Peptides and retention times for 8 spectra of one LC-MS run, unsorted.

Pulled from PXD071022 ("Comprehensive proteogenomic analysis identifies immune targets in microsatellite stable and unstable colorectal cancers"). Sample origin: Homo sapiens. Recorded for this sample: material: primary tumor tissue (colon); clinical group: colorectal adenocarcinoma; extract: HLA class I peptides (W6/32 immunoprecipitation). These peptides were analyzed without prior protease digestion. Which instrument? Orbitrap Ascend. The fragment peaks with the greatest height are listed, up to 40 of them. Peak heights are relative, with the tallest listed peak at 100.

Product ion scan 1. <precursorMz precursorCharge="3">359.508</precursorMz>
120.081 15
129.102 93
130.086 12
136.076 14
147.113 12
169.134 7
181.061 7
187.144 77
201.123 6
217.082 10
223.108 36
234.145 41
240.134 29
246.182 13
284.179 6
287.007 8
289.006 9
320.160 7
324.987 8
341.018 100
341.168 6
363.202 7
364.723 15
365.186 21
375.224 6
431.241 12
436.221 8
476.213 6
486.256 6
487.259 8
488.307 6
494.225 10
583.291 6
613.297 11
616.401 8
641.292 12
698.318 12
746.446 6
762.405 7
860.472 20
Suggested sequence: SYKDFAMSK
Confidence in the match: high, 99%
Labelled peaks: 147.113 = y1, 234.145 = y2, 365.186 = y3, 436.221 = y4, 583.291 = y5, 698.318 = y6, 494.225 = b4, 641.292 = b5, 129.102 = y1-H2O, 130.086 = y1-NH3, 476.213 = b4-H2O, 223.108 = a2, 613.297 = a5, 120.081 = immonium F, 136.076 = immonium Y
Elution time: 42.4 minutes

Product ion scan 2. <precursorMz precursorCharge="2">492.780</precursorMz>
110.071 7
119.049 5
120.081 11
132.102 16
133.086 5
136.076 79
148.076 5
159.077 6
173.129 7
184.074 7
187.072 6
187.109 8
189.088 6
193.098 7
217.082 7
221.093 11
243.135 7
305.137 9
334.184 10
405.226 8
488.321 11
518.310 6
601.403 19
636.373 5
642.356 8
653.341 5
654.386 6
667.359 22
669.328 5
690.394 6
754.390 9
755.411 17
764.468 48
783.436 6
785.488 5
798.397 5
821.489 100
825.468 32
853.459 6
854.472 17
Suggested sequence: YGYIRTVL
Confidence in the match: high, 99%
Labelled peaks: 132.102 = y1, 488.321 = y4, 601.403 = y5, 764.468 = y6, 821.489 = y7, 221.093 = b2, 653.341 = b5, 754.390 = b6, 853.459 = b7, 193.098 = a2, 825.468 = a7, 136.076 = immonium Y
Elution time: 78.3 minutes

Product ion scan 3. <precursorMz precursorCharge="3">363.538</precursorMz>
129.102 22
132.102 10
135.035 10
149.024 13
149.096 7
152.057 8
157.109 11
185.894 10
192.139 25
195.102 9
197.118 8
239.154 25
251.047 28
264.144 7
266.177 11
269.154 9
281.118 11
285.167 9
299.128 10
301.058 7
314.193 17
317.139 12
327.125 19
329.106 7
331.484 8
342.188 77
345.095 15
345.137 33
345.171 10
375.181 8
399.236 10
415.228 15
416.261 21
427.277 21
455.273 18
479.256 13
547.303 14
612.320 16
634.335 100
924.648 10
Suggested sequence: RQGLSMRQI
Confidence in the match: high, 99%
Labelled peaks: 132.102 = y1, 416.261 = y3, 547.303 = y4, 634.335 = y5, 285.167 = b2, 342.188 = b3, 455.273 = b4, 415.228 = b7++, 479.256 = b8++, 399.236 = y3-NH3, 314.193 = a3, 427.277 = a4, 375.181 = int. SMR
Elution time: 46.8 minutes

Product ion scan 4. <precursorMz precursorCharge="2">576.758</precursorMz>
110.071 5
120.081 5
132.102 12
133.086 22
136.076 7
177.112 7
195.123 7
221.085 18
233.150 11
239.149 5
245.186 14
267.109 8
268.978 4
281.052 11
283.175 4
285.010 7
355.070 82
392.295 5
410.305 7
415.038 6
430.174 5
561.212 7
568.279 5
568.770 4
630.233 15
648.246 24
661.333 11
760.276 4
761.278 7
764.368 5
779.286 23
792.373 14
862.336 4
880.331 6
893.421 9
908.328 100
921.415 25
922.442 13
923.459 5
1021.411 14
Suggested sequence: HEYMSMELL
Confidence in the match: high, 99%
Labelled peaks: 132.102 = y1, 245.186 = y2, 267.109 = b2, 430.174 = b3, 561.212 = b4, 648.246 = b5, 779.286 = b6, 908.328 = b7, 1021.411 = b8, 630.233 = b5-H2O, 761.278 = b6-H2O, 880.331 = a7, 110.071 = immonium H, 136.076 = immonium Y
Elution time: 94.6 minutes

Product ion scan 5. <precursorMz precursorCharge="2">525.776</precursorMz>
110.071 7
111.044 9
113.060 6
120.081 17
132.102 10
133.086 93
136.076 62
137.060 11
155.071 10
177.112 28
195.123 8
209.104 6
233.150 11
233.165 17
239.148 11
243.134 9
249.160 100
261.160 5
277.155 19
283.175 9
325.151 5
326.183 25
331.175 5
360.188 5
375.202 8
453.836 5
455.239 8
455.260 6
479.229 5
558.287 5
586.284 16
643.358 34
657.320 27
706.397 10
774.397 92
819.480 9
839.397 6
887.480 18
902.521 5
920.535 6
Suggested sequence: YLMGFLHAV
Confidence in the match: high, 99%
Labelled peaks: 326.183 = y3, 643.358 = y6, 774.397 = y7, 887.480 = y8, 277.155 = b2, 249.160 = a2, 209.104 = int. HA, 233.165 = int. FL-CO, 261.160 = int. FL, 455.239 = int. GFLH, 110.071 = immonium H, 120.081 = immonium F, 136.076 = immonium Y
Elution time: 110.8 minutes

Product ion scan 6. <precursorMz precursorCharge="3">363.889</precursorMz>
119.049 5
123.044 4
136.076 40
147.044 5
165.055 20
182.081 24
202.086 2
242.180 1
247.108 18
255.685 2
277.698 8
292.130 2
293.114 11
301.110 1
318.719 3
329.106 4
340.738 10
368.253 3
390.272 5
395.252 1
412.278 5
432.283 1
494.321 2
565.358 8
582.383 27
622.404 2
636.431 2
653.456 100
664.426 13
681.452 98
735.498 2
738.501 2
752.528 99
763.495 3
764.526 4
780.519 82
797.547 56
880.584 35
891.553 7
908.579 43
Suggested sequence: RVRVAVVQY
Confidence in the match: high, 99%
Labelled peaks: 182.081 = y1, 412.278 = b3, 582.383 = b5, 681.452 = b6, 780.519 = b7, 908.579 = b8, 292.130 = y2-H2O, 293.114 = y2-NH3, 395.252 = b3-NH3, 494.321 = b4-NH3, 565.358 = b5-NH3, 664.426 = b6-NH3, 763.495 = b7-NH3, 891.553 = b8-NH3, 653.456 = a6, 752.528 = a7, 880.584 = a8, 136.076 = immonium Y
Elution time: 49.6 minutes

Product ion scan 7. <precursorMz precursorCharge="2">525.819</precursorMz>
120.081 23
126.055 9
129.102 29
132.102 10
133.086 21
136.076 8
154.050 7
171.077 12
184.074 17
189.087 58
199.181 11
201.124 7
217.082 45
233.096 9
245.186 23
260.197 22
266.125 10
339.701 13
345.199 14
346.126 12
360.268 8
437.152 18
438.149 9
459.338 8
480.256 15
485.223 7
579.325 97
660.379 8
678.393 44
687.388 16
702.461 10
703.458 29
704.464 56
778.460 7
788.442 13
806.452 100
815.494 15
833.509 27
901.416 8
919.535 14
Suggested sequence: HQTIVVQLL
Confidence in the match: high, 99%
Labelled peaks: 132.102 = y1, 245.186 = y2, 266.125 = b2, 480.256 = b4, 579.325 = b5, 678.393 = b6, 339.701 = b6++, 806.452 = b7, 919.535 = b8, 660.379 = b6-H2O, 788.442 = b7-H2O, 778.460 = a7
Elution time: 90.0 minutes

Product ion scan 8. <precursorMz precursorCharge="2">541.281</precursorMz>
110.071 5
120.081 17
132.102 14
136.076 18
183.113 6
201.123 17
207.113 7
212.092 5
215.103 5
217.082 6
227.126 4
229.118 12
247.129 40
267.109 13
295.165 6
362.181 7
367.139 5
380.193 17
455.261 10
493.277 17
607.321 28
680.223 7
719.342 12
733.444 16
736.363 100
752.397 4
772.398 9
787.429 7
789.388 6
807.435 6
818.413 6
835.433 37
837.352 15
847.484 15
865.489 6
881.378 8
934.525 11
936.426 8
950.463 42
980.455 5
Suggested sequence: HEILNEVDL
Confidence in the match: high, 99%
Labelled peaks: 132.102 = y1, 247.129 = y2, 267.109 = b2, 380.193 = b3, 493.277 = b4, 607.321 = b5, 736.363 = b6, 835.433 = b7, 950.463 = b8, 229.118 = y2-H2O, 362.181 = b3-H2O, 719.342 = b6-NH3, 818.413 = b7-NH3, 807.435 = a7, 215.103 = int. VD, 110.071 = immonium H
Elution time: 79.3 minutes